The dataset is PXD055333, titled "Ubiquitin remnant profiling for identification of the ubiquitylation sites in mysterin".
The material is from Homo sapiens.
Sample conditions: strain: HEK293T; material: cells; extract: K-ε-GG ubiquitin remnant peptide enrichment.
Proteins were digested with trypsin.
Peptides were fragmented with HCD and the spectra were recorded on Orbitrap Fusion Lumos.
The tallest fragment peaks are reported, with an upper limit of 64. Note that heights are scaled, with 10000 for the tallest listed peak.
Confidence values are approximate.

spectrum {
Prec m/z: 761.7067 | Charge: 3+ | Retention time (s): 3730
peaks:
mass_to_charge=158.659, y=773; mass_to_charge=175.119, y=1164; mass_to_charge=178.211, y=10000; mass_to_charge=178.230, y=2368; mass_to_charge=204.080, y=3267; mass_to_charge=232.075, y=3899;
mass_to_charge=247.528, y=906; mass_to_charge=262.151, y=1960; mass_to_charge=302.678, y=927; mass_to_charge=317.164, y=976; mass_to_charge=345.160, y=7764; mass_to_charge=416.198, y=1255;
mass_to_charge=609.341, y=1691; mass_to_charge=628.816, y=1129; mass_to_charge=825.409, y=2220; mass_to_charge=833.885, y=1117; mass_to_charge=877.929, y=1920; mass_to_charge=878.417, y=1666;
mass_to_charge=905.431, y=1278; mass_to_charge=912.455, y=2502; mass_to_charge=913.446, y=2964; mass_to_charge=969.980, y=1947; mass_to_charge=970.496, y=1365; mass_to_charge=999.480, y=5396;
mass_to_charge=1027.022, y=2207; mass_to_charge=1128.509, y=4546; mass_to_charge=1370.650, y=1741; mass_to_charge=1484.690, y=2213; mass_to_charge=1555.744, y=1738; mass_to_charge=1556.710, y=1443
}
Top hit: C[Carbamidomethyl]ALLAAQANK[GG]ESSSESFISR
Conf.: high
Modified residues: carbamidomethylation on C1 and a diglycine remnant of ubiquitin on K10
Monoisotopic mass: 2282.0961 Da
Precursor mass error: +0.9 ppm
Bond coverage: 13 of 19
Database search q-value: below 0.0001
Taxon: Homo sapiens
Order not fixed by the main ion series: C1-A2, L4-A5, A6-Q7, S14-E15, S16-I18
Ion assignments: y(1)+ +R at 175.119, y(2)+ +S at 262.151, y(5)+ +SFI at 609.341, y(7)+ +SE at 825.409, y(8)+ +S at 912.455, y(9)+ +S at 999.480, y(10)+ +E at 1128.509, y(11)+ +K[GG] at 1370.650, y(12)+ +N at 1484.690, y(13)+ +A at 1555.744, y(15)++ +AQ at 877.929, y(17)++ +LA at 969.980, b(2)+ +C[Carbamidomethyl]A at 232.075, b(3)+ +L at 345.160, b(9)+ at 913.446, y(14)-NH3++ at 833.885, a(2)+ at 204.080, a(3)+ at 317.164